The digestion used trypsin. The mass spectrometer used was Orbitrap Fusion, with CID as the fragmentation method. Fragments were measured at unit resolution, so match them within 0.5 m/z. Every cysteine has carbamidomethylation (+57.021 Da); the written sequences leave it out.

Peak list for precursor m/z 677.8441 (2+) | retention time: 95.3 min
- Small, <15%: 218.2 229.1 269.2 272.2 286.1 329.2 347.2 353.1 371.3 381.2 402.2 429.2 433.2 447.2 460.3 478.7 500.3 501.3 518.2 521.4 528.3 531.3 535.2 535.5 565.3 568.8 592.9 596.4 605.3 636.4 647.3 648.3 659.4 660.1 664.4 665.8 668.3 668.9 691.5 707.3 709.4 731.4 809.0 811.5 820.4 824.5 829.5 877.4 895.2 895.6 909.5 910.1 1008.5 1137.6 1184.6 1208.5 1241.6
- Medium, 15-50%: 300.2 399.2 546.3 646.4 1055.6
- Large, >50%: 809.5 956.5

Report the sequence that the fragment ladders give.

With m/z 677.8441 and charge 2+, the precursor has a neutral mass of 1353.674 Da.

y-ion series, C-terminus onward, starting at 19.018 (water plus a proton):
y2 218.2: +199.2 = a gap consistent with A + K/Q
y3 347.2: +129.0 = E
y4 460.3: +113.1 = L/I
y5 531.3: +71.0 = A
y6 646.4: +115.1 = D
y7 809.5: +163.1 = Y
y8 956.5: +147.0 = F
y9 1055.6: +99.1 = V
y10 1184.6: +129.0 = E
y11 1241.6: +57.0 = G
From: last y ion; to: whole peptide (MH+); difference: 113.1 = L/I

b ladder from the N-terminus, baseline proton = 1.007:
b(n) 300.2: +299.2 = a gap consistent with L/I + W
b(n) 399.2: +99.0 = V
b(n) 546.3: +147.1 = F
b(n) 709.4: +163.1 = Y
b(n) 824.5: +115.1 = D
b(n) 1008.5: +184.0 = a gap consistent with A + L/I, or P + S
b(n) 1137.6: +129.1 = E
b(n) 1208.5: +70.9 = A
End of the b ladder to MH+ - H2O: 128.2 = K/Q

The peptide assignment is IGEVFYDALEAK, for which the calculated mass is 1353.682 Da. Note that the steps do not separate L from I or K from Q.

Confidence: high, 99%
Ions assigned: 218.2 is y2+, 272.2 is a3+, 300.2 is b3+, 329.2 is y3-H2O+, 347.2 is y3+, 371.3 is a4+, 399.2 is b4+, 460.3 is y4+, 478.7 is y8++, 518.2 is a5+, 531.3 is y5+, 546.3 is b5+, 592.9 is y10++, 646.4 is y6+, 647.3 is y6+ M+1, 668.9 is p-H2O++, 709.4 is b6+, 809.5 is y7+, 824.5 is b7+, 956.5 is y8+, 1008.5 is b9+, 1055.6 is y9+, 1137.6 is b10+, 1184.6 is y10+, 1208.5 is b11+, 1241.6 is y11+